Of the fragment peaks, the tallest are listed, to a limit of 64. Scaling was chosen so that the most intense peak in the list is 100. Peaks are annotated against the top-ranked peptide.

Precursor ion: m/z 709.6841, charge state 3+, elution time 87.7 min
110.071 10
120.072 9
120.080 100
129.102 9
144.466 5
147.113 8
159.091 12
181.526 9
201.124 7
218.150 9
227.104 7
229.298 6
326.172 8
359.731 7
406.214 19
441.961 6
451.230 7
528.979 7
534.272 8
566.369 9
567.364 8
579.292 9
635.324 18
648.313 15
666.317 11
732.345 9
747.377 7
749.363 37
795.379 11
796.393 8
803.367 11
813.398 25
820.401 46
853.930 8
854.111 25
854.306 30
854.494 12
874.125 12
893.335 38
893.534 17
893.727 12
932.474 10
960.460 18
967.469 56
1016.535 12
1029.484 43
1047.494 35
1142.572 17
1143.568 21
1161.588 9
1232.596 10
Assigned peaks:
147.113,y1+
218.150,y2+
406.214,y4+
534.272,y5+
635.324,y6+
749.363,y7+
820.401,y8+
967.469,y9+
451.230,b4+
579.292,b5+
666.317,b6+
813.398,b7+
960.460,b8+
1047.494,b9+
129.102,y1-H2O+
201.124,y2-NH3+
732.345,y7-NH3+
803.367,y8-NH3+
648.313,b6-H2O+
795.379,b7-H2O+
1029.484,b9-H2O+
1142.572,b10-H2O+
1143.568,b10-NH3+
110.071,Imm-H
120.080,Imm-F
Suggested sequence: LAHEQSFFSLFANTQGMAK
Estimated probability: 99%
Next best: none found
Mods: none
Calculated mass: 2126.0255 Da
Backbone bonds with an ion: 14 of 18
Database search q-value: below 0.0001
Source protein: Transmembrane protein (TGME49_245610, S8G007)
Residues: 418-436
Measured neutral mass: 2126.030 Da
Residues whose order the peaks leave open: L1-E4, G16-M17

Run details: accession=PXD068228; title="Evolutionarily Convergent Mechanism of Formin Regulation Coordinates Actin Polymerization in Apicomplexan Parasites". The material is from Toxoplasma gondii ME49. Conditions of this sample: strain: ME49; extract: in-gel tryptic digest. For digestion, trypsin was used. Spectrometer: Orbitrap Eclipse.